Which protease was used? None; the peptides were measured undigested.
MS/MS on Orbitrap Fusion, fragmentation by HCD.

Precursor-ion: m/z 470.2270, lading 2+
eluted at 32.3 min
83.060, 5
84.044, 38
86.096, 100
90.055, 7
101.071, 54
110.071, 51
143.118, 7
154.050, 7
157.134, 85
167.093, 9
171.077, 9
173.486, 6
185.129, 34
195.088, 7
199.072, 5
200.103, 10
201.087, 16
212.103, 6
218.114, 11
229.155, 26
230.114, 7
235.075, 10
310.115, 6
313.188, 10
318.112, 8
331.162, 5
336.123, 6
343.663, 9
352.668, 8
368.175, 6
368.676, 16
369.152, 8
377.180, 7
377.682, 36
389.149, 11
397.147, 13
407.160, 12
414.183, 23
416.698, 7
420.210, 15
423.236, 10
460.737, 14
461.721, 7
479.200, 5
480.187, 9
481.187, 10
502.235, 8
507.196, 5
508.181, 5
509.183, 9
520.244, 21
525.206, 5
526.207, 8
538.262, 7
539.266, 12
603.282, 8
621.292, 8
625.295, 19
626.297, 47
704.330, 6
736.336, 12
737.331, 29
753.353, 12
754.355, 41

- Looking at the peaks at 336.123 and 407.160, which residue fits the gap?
  The peaks are 71.037 apart, matching alanine (A) with residue mass 71.037.

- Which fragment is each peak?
  90.055 y(1), 218.114 y(2), 420.210 y(4), 235.075 b(2), 336.123 b(3), 407.160 b(4), 520.244 b(5), 621.292 b(6), 200.103 y(2)-H2O, 201.087 y(2)-NH3, 171.077 b(2)-CH4SO, 318.112 b(3)-H2O, 389.149 b(4)-H2O, 502.235 b(5)-H2O, 603.282 b(6)-H2O, 704.330 b(7)-H2O, 331.162 int. TTQ, 84.044 Q-NH3 immonium, 86.096 L/I immonium, 101.071 Q immonium

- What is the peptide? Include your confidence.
  SM(ox)TAITTQA (high)

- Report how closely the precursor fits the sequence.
  Since the calculated m/z is 470.2262, the error works out to +1.6 ppm.

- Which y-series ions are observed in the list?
  y1, y2 and y4.

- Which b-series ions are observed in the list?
  b2, b3, b4, b5 and b6.

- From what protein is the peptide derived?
  Ral GTPase-activating protein subunit beta (RALGAPB, Q86X10), residues 470 to 478.